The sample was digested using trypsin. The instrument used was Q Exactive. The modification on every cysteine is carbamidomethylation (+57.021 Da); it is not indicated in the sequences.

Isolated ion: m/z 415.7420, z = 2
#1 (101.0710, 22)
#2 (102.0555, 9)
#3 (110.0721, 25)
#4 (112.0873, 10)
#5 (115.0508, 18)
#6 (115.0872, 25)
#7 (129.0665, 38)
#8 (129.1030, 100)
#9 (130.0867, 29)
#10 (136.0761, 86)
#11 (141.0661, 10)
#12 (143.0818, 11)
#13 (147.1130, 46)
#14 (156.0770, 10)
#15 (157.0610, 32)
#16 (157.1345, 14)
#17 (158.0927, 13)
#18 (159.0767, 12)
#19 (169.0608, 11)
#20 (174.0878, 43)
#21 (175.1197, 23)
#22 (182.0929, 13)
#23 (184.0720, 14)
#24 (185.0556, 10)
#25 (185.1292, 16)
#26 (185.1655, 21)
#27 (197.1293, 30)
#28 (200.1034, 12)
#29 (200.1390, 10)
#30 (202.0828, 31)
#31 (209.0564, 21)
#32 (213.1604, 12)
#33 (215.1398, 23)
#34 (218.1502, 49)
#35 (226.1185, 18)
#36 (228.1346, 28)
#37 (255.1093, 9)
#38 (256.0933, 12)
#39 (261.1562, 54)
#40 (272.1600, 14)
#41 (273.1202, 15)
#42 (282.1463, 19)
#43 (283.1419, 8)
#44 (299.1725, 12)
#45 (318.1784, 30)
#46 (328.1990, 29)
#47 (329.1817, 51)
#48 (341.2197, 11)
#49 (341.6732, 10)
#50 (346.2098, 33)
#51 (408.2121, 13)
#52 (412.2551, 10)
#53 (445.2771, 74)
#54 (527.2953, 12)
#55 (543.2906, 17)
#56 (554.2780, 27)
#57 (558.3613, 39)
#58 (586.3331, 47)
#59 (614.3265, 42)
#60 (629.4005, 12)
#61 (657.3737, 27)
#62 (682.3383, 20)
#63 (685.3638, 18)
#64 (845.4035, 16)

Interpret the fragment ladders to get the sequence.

Precursor: m/z 415.7420; charge: 2+; neutral mass: 829.469 Da.

Stepping through the y ions from the C-terminus, beginning from water plus a proton (19.018):
y1 147.1130: +128.0952 = K
y2 218.1502: +71.0372 = A
y3 346.2098: +128.0596 = Q
y4 445.2771: +99.0673 = V
y5 558.3613: +113.0842 = L/I
y6 629.4005: +71.0392 = A
The gap from the last y ion to the whole peptide (MH+) is 201.08, which corresponds to perhaps N + S (order unknown)

b ladder, read from the N-terminal end, beginning with a proton (1.007):
b2 202.0828: +201.0755 = perhaps N + S (order unknown)
b3 273.1202: +71.0374 = A

Putting the steps together: <gap 201.0755>ALVQAK. This is not a full sequence. L is written for L/I.

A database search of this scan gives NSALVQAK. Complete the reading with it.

Gap 201.0755 -> NS (201.075)
The whole peptide comes to 829.466 Da, against 829.469 measured.

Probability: 0.99
Fragment ions: {"Q immonium": 101.07, "y1-H2O": 129.10, "y1-NH3": 130.09, "y1": 147.11, "a2": 174.09, "b2-H2O": 184.07, "b2-NH3": 185.06, "y2-H2O": 200.14, "b2": 202.08, "y2": 218.15, "b3-H2O": 255.11, "b3-NH3": 256.09, "b3": 273.12, "int(VQA)": 299.17, "y3-H2O": 328.20, "y3-NH3": 329.18, "int(LVQ)": 341.22, "y3": 346.21, "int(ALVQ)": 412.26, "y4": 445.28, "y5": 558.36, "y6": 629.40}
Likely also present: AISEYGAHNQR (3+), giving y1 175.12, b2 185.13, b3 272.16, y4 554.28, y6 682.34, y7 845.40